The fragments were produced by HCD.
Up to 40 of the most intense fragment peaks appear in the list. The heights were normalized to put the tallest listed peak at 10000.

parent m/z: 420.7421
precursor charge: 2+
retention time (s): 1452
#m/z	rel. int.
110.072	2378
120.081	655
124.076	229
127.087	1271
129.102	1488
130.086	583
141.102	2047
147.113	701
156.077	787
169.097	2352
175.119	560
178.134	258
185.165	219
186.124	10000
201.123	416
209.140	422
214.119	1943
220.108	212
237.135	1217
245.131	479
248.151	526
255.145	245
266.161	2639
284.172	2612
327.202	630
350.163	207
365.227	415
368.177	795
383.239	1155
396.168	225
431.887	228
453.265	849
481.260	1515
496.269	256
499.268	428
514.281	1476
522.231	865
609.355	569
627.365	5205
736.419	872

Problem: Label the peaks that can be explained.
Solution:
  186.12 a2+
  627.37 y5+
  266.16 y2-H2O+
  284.17 y2+
  110.07 immonium H
  214.12 b2+
  481.26 int(LMVH)
  129.10 y1-H2O+
  514.28 y4+
  237.14 int(VH)
  383.24 y3+
  368.18 int(MVH)
  147.11 y1+
  327.20 b3+
  130.09 y1-NH3+
  245.13 int(LM)
  209.14 int(VH-CO)
  365.23 y3-H2O+
  496.27 y4-H2O+

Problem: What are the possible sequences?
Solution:
#1 NVLMVHK (99%)

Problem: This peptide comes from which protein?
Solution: DNA-binding protein Ikaros (IKZF1, Q13422), residues 130 to 136; the same sequence is also encoded elsewhere (other genes: 3).

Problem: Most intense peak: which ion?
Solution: m/z 186.124 represents a2+, namely the first 2 residues (NV), charge 1+, minus CO.

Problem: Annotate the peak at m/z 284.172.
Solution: It is y2+ at m/z 284.172: the last 2 residues (HK), charge 1+.

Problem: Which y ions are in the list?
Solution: y1, y2, y3, y4 and y5.